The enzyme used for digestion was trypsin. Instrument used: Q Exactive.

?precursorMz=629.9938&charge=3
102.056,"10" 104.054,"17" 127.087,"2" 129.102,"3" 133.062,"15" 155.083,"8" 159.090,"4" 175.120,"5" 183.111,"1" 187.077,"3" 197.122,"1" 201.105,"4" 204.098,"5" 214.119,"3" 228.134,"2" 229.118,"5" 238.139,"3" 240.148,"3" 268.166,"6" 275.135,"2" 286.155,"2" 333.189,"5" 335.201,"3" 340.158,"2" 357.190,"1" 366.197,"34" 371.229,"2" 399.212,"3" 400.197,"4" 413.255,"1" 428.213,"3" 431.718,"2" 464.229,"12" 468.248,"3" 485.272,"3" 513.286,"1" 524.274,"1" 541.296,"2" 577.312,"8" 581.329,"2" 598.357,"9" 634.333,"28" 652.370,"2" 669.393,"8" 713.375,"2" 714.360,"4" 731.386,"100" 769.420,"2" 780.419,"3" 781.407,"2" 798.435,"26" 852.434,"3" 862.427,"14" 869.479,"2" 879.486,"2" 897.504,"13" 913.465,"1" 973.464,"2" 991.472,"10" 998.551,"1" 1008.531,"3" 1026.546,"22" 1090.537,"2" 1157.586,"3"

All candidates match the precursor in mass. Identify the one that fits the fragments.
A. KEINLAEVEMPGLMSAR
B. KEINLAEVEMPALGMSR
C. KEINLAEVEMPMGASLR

Pick A, KEINLAEVEMPGLMSAR.

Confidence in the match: 99%
Labelled peaks: 731.386 y(7), 366.197 y(7)++, 634.333 y(6), 798.435 b(7), 1026.546 b(9), 104.054 M immonium, 862.427 y(8), 897.504 b(8), 464.229 y(4), 991.472 y(9), 102.056 E immonium, 598.357 b(5), 669.393 b(6), 577.312 y(5), 155.083 int(PG), 268.166 int(PGL), 333.189 y(3), 175.120 y(1), 229.118 int(EV), 714.360 y(7)-NH3, 1157.586 b(10), 485.272 b(4), 1008.531 b(9)-H2O, 780.419 b(7)-H2O, 468.248 b(4)-NH3, 428.213 int(NLAE), 335.201 b(6)++, 371.229 b(3), 581.329 b(5)-NH3, 431.718 y(8)++, 228.134 int(IN), 879.486 b(8)-H2O, 652.370 b(6)-NH3, 1090.537 y(10), 713.375 y(7)-H2O, 781.407 b(7)-NH3, 127.087 int(PG-CO), 973.464 y(9)-H2O, 998.551 a(9), 357.190 y(7)-H2O++